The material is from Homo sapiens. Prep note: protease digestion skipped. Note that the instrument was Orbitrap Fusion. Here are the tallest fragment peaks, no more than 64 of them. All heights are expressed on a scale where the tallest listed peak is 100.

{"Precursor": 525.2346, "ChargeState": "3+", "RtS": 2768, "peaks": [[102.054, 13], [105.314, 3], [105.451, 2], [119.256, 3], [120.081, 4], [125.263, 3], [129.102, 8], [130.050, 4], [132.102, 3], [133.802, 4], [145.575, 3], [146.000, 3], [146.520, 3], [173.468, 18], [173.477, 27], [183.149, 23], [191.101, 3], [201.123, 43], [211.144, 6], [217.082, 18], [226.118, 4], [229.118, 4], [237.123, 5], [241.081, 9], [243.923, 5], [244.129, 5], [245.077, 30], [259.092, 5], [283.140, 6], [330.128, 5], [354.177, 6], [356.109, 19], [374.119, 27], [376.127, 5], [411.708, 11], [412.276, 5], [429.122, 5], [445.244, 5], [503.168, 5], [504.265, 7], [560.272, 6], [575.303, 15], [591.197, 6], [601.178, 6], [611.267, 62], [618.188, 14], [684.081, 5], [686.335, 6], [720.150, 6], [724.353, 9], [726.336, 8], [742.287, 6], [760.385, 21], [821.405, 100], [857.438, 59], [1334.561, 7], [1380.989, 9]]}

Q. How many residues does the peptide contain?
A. It has 14 residues.

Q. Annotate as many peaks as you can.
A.
m/z 132.102: y1 +L
m/z 504.265: y4 +KDE
m/z 575.303: y5 +A
m/z 760.385: y7 +GQ
m/z 857.438: y8 +P
m/z 245.077: b2 +DE
m/z 374.119: b3 +E
m/z 503.168: b4 +E
m/z 618.188: b5 +D
m/z 686.335: y6-NH3
m/z 356.109: b3-H2O
m/z 217.082: a2
m/z 283.140: int PGQ
m/z 354.177: int PGQA
m/z 102.054: imm(E)

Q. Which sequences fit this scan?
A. {"DEEEDVPGQAKDEL": "99%"}

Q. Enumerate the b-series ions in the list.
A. b2, b3, b4 and b5.

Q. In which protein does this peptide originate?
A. Calreticulin (CALR, P27797), residues 404 to 417.

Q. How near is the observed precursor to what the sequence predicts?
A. Against the calculated m/z of 525.2337, the error is +1.8 ppm.